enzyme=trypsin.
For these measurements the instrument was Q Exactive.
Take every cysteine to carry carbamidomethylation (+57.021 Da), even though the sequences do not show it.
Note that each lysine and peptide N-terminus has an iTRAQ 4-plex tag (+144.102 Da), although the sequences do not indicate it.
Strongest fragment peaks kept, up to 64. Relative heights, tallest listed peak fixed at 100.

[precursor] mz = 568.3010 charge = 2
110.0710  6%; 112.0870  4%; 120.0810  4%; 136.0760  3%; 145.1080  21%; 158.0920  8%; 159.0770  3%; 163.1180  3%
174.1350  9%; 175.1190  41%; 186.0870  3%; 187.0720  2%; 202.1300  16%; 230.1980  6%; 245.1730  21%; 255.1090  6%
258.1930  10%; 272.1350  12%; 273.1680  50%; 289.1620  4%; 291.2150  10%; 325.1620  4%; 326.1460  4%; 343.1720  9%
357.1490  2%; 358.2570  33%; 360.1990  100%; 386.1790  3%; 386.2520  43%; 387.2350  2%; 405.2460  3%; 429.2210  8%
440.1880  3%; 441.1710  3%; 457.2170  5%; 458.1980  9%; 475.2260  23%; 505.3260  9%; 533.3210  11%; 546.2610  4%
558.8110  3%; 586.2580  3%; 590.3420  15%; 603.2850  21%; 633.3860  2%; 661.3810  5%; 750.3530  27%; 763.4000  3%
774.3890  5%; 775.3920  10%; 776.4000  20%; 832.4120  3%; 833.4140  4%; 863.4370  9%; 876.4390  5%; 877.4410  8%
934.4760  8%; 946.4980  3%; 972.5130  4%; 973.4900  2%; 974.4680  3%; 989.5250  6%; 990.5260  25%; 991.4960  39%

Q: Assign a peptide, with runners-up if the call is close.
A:
- GALFGAN(deam)ANR - very high

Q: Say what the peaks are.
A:
112.0870  immonium R-NH3
120.0810  immonium F
145.1080  whole tag
158.0920  y1-NH3
159.0770  internal AN(deam)-CO
174.1350  a1
175.1190  y1
186.0870  internal AN
187.0720  internal AN(deam)
202.1300  b1
245.1730  a2
272.1350  y2-NH3
273.1680  b2
289.1620  y2
343.1720  y3-NH3
358.2570  a3
360.1990  y3
386.2520  b3
457.2170  y4-H2O
458.1980  y4-NH3
475.2260  y4
505.3260  a4
533.3210  b4
546.2610  y5
586.2580  y6-NH3
590.3420  b5
603.2850  y6
633.3860  a6
661.3810  b6
750.3530  y7
776.4000  b7
863.4370  y8
934.4760  y9

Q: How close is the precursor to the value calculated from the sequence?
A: Error -2.6 ppm vs. calculated m/z 568.3025.

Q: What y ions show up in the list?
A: y1, y2, y3, y4, y5, y6, y7, y8 and y9.